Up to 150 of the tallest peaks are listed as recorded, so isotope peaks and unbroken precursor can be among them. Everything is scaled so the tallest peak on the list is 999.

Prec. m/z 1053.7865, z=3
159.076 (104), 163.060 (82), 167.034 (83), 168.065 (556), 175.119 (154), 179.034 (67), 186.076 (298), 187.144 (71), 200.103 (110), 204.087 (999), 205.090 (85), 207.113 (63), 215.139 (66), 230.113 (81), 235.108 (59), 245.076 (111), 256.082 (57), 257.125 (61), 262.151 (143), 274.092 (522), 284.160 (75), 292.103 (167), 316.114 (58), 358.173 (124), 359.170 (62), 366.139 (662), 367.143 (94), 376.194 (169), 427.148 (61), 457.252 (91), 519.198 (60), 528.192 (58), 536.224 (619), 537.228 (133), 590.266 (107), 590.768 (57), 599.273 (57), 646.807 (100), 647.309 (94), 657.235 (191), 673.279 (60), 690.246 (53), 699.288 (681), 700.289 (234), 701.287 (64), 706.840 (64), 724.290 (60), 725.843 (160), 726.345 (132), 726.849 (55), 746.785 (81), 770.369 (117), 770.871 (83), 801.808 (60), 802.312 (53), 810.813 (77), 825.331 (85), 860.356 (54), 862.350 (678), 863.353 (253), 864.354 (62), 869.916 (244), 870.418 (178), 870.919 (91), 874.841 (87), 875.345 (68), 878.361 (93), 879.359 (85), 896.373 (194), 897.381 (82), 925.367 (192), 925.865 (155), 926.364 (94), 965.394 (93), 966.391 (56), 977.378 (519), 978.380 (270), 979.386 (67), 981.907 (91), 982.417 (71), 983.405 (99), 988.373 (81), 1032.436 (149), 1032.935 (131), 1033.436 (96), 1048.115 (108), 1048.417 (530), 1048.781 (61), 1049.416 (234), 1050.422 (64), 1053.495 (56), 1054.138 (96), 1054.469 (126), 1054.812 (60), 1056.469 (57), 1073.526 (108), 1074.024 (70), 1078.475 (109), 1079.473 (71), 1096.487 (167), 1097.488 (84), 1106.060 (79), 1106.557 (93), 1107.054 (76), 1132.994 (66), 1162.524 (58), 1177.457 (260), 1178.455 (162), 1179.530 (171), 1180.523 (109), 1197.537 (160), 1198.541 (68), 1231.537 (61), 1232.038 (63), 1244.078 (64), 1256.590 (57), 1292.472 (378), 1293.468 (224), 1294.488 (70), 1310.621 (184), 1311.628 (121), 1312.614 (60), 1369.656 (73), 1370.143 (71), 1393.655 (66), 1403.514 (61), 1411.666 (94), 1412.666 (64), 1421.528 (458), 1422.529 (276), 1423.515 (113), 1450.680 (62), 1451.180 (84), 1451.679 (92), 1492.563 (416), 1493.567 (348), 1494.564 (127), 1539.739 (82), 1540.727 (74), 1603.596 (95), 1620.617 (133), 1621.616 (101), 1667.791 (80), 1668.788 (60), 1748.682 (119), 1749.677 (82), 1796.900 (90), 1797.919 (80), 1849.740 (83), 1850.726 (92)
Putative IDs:
  FSGSSSGNTASLTITGAQAEDEADYYC[Carbamidomethyl]NSR - very high
Chemical formula: C129H195N37O54S | Monoisotopic mass: 3158.3371 Da | Precursor mass error: +0.2 ppm | Matched intensity: 62% | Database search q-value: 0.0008
Fragment assignments: int AS = 159.076, y1 = 175.119, int LT-CO = 187.144, int AQ = 200.103, a2 = 207.113, int LT = 215.139, int TGA = 230.113, b2 = 235.108, int ED = 245.076, int GAQ = 257.125, y2 = 262.151, int AED = 316.114, int TGAQ = 358.173, y3-NH3 = 359.170, y3 = 376.194, y4-NH3 = 519.198, y4 = 536.224, y4 13C = 537.228, y5 = 699.288, y5 13C = 700.289, y5 13C2 = 701.287, b8 = 724.290, y12++ = 746.785, y13-H2O++ = 801.808, y13-H2O++ 13C = 802.312, y13++ = 810.813, b9 = 825.331, y6 = 862.350, y6 13C = 863.353, y6 13C2 = 864.354, y15++ = 874.841, y15++ 13C = 875.345, b10-H2O = 878.361, b10-H2O 13C = 879.359, b10 = 896.373, b10 13C = 897.381, y16++ = 925.367, y16++ 13C = 925.865, y16++ 13C2 = 926.364, b11-H2O = 965.394, b11-H2O 13C = 966.391, y7 = 977.378, y7 13C = 978.380, y7 13C2 = 979.386, y17++ = 981.907, y17++ 13C = 982.417, b11 = 983.405, y18++ = 1032.436, y18++ 13C = 1032.935, y18++ 13C2 = 1033.436, y8 = 1048.417, y8 13C = 1049.416, y8 13C2 = 1050.422, b12-H2O = 1078.475, b12-H2O 13C = 1079.473, b12 = 1096.487, b12 13C = 1097.488, y9 = 1177.457, y9 13C = 1178.455, b13-H2O = 1179.530, b13-H2O 13C = 1180.523, b13 = 1197.537, b13 13C = 1198.541, y10 = 1292.472, y10 13C = 1293.468, b14 = 1310.621, b14 13C = 1311.628, b15-H2O = 1393.655, y11-H2O = 1403.514, b15 = 1411.666, b15 13C = 1412.666, y11 = 1421.528, y11 13C = 1422.529, b16-H2O = 1450.680, b16-H2O 13C = 1451.679, y12 = 1492.563, y12 13C = 1493.567, y12 13C2 = 1494.564, b17 = 1539.739, y13-NH3 = 1603.596, y13 = 1620.617, y13 13C = 1621.616, b18 = 1667.791, b18 13C = 1668.788, y15 = 1748.682, y15 13C = 1749.677, y16 = 1849.740

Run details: Proteins digested either in solution (ISD) or by protein aggregation capture (PAC); optional plasma pretreatments coded SMSC and RPR; LC-MS/MS proteomics. Experimental condition: material: plasma. Proteolysis was carried out with trypsin. Which fragmentation method? HCD.